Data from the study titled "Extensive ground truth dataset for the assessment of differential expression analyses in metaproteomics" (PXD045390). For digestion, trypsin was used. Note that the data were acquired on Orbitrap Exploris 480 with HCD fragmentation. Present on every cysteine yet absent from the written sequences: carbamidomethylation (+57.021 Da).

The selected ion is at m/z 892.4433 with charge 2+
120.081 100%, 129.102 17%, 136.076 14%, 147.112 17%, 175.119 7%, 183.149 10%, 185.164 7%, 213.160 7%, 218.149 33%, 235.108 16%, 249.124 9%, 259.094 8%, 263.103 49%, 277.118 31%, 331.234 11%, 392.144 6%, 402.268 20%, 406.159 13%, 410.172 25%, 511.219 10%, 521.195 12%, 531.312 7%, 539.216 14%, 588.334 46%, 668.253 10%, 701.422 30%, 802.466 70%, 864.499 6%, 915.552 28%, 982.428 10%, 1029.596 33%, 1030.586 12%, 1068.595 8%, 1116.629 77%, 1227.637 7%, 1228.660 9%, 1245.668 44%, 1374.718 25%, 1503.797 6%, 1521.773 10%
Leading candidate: FDFEESNLTLGEAIAK
Posterior probability: 0.99
Modifications: none; Formula: C80H122N18O28; Precursor error: +2.5 ppm; Matched intensity: 91%; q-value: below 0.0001; Neutral mass: 1782.872 Da
Labelled peaks: 147.11 [y1+]; 218.15 [y2+]; 331.23 [y3+]; 402.27 [y4+]; 531.31 [y5+]; 588.33 [y6+]; 701.42 [y7+]; 802.47 [y8+]; 915.55 [y9+]; 1029.60 [y10+]; 1116.63 [y11+]; 1245.67 [y12+]; 1374.72 [y13+]; 1521.77 [y14+]; 263.10 [b2+]; 410.17 [b3+]; 539.22 [b4+]; 668.25 [b5+]; 982.43 [b8+]; 129.10 [y1-H2O+]; 1227.64 [y12-H2O+]; 1228.66 [y12-NH3+]; 521.20 [b4-H2O+]; 235.11 [a2+]; 511.22 [a4+]; 249.12 [FE-CO internal]; 259.09 [EE internal]; 277.12 [FE internal]; 392.14 [DFE internal]; 406.16 [FEE internal]; 120.08 [immonium F]